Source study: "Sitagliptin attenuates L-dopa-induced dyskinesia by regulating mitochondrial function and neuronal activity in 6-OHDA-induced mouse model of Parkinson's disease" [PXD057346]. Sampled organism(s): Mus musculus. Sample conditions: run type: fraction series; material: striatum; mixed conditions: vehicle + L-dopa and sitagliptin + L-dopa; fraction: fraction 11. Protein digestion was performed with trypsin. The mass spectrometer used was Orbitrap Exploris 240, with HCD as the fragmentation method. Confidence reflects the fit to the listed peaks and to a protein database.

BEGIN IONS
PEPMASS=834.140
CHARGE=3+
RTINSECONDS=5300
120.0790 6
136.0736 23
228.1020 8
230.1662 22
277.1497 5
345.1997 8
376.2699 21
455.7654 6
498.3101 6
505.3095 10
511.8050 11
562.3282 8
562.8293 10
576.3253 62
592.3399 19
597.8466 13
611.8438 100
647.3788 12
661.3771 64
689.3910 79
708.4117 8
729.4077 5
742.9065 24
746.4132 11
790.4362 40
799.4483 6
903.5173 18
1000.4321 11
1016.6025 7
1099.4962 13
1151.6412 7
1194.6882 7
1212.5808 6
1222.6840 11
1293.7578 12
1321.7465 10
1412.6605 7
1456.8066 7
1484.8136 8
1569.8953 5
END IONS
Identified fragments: y1 at 376.2699 | y2 at 505.3095 | y3 at 592.3399 | y4 at 689.3910 | y4++ at 345.1997 | y5 at 790.4362 | y6 at 903.5173 | y7 at 1016.6025 | b7++ at 511.8050 | b8 at 1151.6412 | b8++ at 576.3253 | b9 at 1222.6840 | b9++ at 611.8438 | b10 at 1321.7465 | b10++ at 661.3771 | b11 at 1484.8136 | b11++ at 742.9065 | b12++ at 799.4483 | b4-NH3 at 708.4117 | a9 at 1194.6882 | a10 at 1293.7578 | a11 at 1456.8066 | int YL at 277.1497 | Y immonium at 136.0736 | tag ion at 230.1662
Possible peptides:
- [TMT6plex]-REPLPSLEAVYLITPSEK[TMT6plex]	99%
Formula: C109[13C]8H192N24[15N]2O33
Monoisotopic mass: 2499.4354 Da
Explained intensity: 82%
Bonds covered: 11 of 17
Organism: Mus musculus
Neutral mass: 2499.398 Da